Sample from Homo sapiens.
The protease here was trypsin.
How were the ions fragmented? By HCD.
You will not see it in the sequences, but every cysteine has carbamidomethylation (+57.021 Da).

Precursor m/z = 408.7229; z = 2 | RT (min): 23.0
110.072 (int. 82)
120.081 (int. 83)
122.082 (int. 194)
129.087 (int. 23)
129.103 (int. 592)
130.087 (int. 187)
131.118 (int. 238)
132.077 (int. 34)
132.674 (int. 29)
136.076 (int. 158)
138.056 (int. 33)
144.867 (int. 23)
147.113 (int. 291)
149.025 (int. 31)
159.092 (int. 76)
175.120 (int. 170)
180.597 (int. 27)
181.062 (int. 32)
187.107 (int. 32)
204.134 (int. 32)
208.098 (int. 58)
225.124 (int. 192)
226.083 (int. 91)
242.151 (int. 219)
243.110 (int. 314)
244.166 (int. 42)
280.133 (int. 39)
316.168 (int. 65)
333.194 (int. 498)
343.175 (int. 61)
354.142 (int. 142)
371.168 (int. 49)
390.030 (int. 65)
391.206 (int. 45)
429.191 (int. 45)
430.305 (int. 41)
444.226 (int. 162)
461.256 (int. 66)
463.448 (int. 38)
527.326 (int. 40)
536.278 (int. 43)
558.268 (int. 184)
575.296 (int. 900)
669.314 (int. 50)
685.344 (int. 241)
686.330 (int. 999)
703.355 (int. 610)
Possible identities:
1. IQNQWK [confident, 99%]
PTMs: none; Protein's organism: Homo sapiens; Measured neutral mass: 815.431 Da
What each peak is:
110.072 (int. 82) ?
120.081 (int. 83) ?
122.082 (int. 194) ?
129.087 (int. 23) ?
129.103 (int. 592) y1-H2O
130.087 (int. 187) y1-NH3
131.118 (int. 238) ?
132.077 (int. 34) ?
132.674 (int. 29) ?
136.076 (int. 158) ?
138.056 (int. 33) ?
144.867 (int. 23) ?
147.113 (int. 291) y1
149.025 (int. 31) ?
159.092 (int. 76) imm W
175.120 (int. 170) ?
180.597 (int. 27) ?
181.062 (int. 32) ?
187.107 (int. 32) ?
204.134 (int. 32) ?
208.098 (int. 58) ?
225.124 (int. 192) b2-NH3
226.083 (int. 91) ?
242.151 (int. 219) b2
243.110 (int. 314) internal QN
244.166 (int. 42) ?
280.133 (int. 39) ?
316.168 (int. 65) y2-NH3
333.194 (int. 498) y2
343.175 (int. 61) ?
354.142 (int. 142) ?
371.168 (int. 49) internal QNQ
390.030 (int. 65) ?
391.206 (int. 45) ?
429.191 (int. 45) internal NQW
430.305 (int. 41) ?
444.226 (int. 162) y3-NH3
461.256 (int. 66) y3
463.448 (int. 38) ?
527.326 (int. 40) ?
536.278 (int. 43) ?
558.268 (int. 184) y4-NH3
575.296 (int. 900) y4
669.314 (int. 50) ?
685.344 (int. 241) ?
686.330 (int. 999) y5-NH3
703.355 (int. 610) y5